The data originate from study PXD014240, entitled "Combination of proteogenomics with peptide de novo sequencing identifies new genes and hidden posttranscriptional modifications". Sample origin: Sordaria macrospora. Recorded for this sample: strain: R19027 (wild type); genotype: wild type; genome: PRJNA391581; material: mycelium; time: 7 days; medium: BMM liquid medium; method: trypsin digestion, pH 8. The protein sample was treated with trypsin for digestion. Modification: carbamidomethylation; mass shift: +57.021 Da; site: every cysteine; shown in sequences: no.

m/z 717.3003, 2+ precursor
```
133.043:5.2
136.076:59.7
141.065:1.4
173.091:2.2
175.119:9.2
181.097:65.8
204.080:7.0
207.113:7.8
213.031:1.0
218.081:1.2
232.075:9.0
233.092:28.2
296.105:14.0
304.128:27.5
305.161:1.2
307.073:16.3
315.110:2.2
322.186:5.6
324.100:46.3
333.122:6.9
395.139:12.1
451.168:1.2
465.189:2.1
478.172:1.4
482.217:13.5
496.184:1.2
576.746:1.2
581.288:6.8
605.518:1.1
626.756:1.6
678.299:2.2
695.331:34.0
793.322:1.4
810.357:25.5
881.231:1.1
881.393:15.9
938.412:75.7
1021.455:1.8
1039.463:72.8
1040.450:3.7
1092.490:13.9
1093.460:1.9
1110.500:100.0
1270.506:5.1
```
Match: YCATGADNVCFR (99%)
Elemental formula: C59H88N18O20S2; Backbone bonds with an ion: 10 of 11; Protein's organism: Sordaria macrospora; Precursor neutral mass: 1432.586 Da; Order taken from the database: Y1-C2
Assignments:
175.119 y1
322.186 y2
482.217 y3
581.288 y4
695.331 y5
810.357 y6
881.393 y7
938.412 y8
1039.463 y9
1110.500 y10
324.100 b2
395.139 b3
496.184 b4
305.161 y2-NH3
465.189 y3-NH3
678.299 y5-NH3
793.322 y6-NH3
1021.455 y9-H2O
1092.490 y10-H2O
1093.460 y10-NH3
626.756 y11-H2O^2+
478.172 b4-H2O
296.105 a2
173.091 int AT
204.080 int CA-CO
232.075 int CA
315.110 int CAT-H2O
333.122 int CAT
133.043 immonium C(cam)
136.076 immonium Y